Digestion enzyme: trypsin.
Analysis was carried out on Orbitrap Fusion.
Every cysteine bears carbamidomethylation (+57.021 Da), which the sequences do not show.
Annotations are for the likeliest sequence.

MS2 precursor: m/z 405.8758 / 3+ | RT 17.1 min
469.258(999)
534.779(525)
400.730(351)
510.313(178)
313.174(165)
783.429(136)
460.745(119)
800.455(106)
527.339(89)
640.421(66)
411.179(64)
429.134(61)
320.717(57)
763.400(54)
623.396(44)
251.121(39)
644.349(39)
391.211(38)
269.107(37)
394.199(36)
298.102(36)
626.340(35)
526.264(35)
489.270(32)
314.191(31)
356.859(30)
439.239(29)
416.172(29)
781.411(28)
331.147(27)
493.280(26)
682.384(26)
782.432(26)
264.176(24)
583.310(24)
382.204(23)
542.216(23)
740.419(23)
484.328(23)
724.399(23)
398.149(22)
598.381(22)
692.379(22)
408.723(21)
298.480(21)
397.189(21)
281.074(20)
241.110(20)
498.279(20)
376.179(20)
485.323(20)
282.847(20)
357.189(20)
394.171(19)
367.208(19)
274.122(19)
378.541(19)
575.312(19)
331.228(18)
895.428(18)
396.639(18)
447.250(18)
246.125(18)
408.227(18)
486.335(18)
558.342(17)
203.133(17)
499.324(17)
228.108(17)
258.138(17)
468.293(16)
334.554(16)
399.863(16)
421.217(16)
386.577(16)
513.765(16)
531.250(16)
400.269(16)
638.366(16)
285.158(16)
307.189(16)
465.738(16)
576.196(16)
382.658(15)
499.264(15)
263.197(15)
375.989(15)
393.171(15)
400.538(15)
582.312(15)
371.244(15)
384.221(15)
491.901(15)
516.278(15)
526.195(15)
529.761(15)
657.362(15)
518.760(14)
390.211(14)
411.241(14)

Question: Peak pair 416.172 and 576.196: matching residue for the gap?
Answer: It works out to 160.024, which fits cysteine (C) with carbamidomethylation (residue mass 160.031).

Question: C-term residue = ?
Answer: R (arginine).

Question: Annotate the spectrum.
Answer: y4 (527.339), y4++ (264.176), y5 +L (640.421), y5++ (320.717), y6 +C (800.455), y6++ (400.730), y7++ +H (469.258), y7+++ (313.174), y8++ +M (534.779), b3 +FMH (416.172), b4 +C (576.196), y2-NH3 (314.191), y4-NH3 (510.313), y5-NH3 (623.396), y6-NH3 (783.429), y7-NH3++ (460.745), y8-NH3++ (526.264), a2 (251.121), internal MH-CO (241.110), internal CL-CO (246.125), internal MH (269.107), internal CL (274.122), internal HCL (411.179), internal MHC (429.134), internal MHCL (542.216)

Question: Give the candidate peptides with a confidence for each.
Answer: FMHCLPVRR [99%]